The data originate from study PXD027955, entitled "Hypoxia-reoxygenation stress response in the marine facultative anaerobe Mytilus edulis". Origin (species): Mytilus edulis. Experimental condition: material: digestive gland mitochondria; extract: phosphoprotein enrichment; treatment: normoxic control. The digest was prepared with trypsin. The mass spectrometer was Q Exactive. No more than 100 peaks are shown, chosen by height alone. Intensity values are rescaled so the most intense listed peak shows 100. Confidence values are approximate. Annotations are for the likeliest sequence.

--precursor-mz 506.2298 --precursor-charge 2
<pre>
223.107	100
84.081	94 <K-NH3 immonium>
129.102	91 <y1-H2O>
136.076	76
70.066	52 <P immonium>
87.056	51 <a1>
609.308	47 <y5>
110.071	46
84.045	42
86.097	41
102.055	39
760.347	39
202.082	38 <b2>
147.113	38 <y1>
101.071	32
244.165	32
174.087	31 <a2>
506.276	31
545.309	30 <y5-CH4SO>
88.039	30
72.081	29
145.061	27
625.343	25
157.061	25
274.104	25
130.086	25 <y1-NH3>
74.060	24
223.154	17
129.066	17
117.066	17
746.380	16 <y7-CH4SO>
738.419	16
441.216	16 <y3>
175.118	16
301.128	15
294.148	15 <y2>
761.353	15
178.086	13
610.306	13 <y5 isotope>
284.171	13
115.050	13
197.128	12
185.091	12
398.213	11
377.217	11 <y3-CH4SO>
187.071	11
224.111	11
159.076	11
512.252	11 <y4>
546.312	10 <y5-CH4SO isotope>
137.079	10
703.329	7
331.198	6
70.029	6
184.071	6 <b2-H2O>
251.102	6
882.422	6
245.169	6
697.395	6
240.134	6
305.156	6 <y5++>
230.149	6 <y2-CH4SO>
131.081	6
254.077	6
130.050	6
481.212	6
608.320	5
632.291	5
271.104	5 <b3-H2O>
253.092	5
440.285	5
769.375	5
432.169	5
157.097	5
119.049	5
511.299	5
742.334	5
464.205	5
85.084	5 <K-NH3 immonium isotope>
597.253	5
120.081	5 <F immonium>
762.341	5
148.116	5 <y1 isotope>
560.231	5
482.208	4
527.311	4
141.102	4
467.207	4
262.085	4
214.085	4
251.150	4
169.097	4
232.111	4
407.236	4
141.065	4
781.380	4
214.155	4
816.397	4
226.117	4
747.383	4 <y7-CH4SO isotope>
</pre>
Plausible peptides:
1) NSSNPAFM(ox)K	0.99
Precursor error: -4.0 ppm; Matched intensity: 36%; Cleavages seen: 6 of 8; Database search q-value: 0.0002; Source protein: Uncharacterized protein (MEDL_67570, A0A8S3VQ87); Measured neutral mass: 1010.445 Da